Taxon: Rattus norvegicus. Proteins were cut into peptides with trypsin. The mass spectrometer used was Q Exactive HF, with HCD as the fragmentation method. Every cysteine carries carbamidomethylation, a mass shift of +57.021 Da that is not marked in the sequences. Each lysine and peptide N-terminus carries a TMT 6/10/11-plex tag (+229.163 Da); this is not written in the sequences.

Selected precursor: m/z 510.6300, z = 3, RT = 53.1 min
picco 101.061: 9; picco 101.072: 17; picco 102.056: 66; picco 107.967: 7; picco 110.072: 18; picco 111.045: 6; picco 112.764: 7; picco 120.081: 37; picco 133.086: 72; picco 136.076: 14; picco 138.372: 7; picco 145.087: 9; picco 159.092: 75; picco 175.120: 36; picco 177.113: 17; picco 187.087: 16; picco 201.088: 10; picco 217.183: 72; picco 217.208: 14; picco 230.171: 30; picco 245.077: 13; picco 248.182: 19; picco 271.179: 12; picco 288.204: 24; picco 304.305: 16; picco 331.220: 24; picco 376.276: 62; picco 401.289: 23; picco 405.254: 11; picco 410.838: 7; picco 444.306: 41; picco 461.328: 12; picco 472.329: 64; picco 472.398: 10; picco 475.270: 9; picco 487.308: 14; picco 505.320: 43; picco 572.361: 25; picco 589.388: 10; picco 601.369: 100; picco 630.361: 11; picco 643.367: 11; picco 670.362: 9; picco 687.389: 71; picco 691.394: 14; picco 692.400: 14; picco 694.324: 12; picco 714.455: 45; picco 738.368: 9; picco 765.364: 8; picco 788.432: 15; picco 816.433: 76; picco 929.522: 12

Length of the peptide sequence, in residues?
11 residues.

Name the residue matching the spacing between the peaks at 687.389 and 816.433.
With a residue mass of 129.043, glutamate (E) matches the gap of 129.044.

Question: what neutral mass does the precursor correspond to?
Take the m/z, subtract 1.00728, multiply what remains by 3, and you get 1528.868 Da.

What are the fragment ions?
mz,ion
101.072,imm(Q)
102.056,imm(E)
175.120,y1
201.088,internal-EA
230.171,intact tag
245.077,internal-DE
271.179,y2-NH3
288.204,y2
331.220,b1
401.289,y3
444.306,b2
472.329,y4
572.361,b3
601.369,y5
670.362,b4-NH3
687.389,b4
714.455,y6
816.433,b5
929.522,b6

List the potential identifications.
TLQDEIEAILR
Est. probability: 99%

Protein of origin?
Methionine synthase (Mtr, Q9Z2Q4), residues 4 to 14.